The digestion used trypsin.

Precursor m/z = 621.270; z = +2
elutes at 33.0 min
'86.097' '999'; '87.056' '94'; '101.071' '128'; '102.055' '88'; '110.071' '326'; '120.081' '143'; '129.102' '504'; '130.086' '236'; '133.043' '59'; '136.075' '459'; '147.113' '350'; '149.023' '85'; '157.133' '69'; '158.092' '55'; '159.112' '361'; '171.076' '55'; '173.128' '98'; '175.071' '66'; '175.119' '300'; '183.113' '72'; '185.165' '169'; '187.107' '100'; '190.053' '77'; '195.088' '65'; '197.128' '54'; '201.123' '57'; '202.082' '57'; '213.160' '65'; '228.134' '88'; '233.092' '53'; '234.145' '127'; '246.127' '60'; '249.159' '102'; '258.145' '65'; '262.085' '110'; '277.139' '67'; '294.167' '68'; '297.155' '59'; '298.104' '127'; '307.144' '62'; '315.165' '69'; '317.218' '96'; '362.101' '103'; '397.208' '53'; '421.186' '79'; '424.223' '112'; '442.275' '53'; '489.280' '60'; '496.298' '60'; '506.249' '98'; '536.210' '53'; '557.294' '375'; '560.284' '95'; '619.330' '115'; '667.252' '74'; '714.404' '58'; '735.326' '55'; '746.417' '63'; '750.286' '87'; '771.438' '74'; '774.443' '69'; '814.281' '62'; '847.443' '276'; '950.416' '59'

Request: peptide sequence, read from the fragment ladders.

Precursor at m/z 621.270 and 2+, hence neutral mass 1240.525 Da.

y ladder, read from the C-terminal end, beginning with water plus a proton (19.018):
y1 147.113: +128.095 = K
y2 307.144: +160.031 = C(+57.02)
y3 421.186: +114.042 = N
y4 536.210: +115.024 = D
y5 667.252: +131.042 = M
y6 814.281: +147.029 = M(+15.99)
MH+ - last y ion: 427.25 = a gap, not read here

b ladder, read from the N-terminal end, beginning with a proton (1.007):
b2 228.134: +227.127 = a gap that may be A + R, or L/I + N, or Q + V (this step gives no order)
b3 315.165: +87.031 = S

Given the precursor mass, the b ion at 315.165 and the y ion at 814.281 break bonds that are 113.09 apart: L/I

Partial sequence: {227.127}SLM[Oxidation]MDNC[Carbamidomethyl]K. Each L may be isoleucine.

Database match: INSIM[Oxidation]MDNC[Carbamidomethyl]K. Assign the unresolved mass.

The gap of 227.127 is IN, calculated 227.127.
Whole peptide: calculated 1240.525 Da, measured 1240.525.

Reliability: 95%
Annotated peaks: immonium L/I (86.097) | immonium N (87.056) | y(1)-H2O (129.102) | y(1)-NH3 (130.086) | immonium C(cam) (133.043) | y(1) (147.113) | b(2) (228.134) | b(3)-H2O (297.155) | y(2) (307.144) | b(3) (315.165) | y(3) (421.186) | y(4) (536.210) | y(5) (667.252) | y(6)-CH4SO (750.286) | y(6) (814.281)